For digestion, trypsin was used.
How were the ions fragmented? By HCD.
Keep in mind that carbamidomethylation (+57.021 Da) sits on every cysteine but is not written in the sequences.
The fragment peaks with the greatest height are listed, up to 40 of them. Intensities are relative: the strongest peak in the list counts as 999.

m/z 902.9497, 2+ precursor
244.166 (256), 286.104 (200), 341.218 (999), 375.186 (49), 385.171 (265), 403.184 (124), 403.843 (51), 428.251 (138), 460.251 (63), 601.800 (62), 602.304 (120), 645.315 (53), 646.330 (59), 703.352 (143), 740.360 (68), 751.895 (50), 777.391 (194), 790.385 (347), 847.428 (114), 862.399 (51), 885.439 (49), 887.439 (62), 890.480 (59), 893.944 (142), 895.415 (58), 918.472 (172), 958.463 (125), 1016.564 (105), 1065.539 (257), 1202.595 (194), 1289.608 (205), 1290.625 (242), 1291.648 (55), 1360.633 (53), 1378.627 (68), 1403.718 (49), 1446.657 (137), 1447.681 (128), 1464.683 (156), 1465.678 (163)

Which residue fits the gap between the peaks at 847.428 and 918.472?
Delta = 71.044; match: alanine (A) (residue mass 71.037).

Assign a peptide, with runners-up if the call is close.
DTSVLSHFAFNSASPPK
Confidence: high, 99%

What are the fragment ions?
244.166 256 y2+
286.104 200 b3-H2O+
341.218 999 y3+
375.186 49 a4+
385.171 265 b4-H2O+
403.184 124 b4+
403.843 51 ?
428.251 138 y4+
460.251 63 ?
601.800 62 y11++
602.304 120 ?
645.315 53 y12++
646.330 59 ?
703.352 143 ?
740.360 68 b7+
751.895 50 ?
777.391 194 ?
790.385 347 ?
847.428 114 y8+
862.399 51 ?
885.439 49 ?
887.439 62 b8+
890.480 59 ?
893.944 142 prec-H2O++
895.415 58 ?
918.472 172 y9+
958.463 125 b9+
1016.564 105 ?
1065.539 257 y10+
1202.595 194 y11+
1289.608 205 y12+
1290.625 242 ?
1291.648 55 ?
1360.633 53 b13-NH3+
1378.627 68 ?
1403.718 49 ?
1446.657 137 b14-H2O+
1447.681 128 ?
1464.683 156 b14+
1465.678 163 b14+ 13C

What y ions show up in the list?
y2, y3, y4, y8, y9, y10, y11 and y12.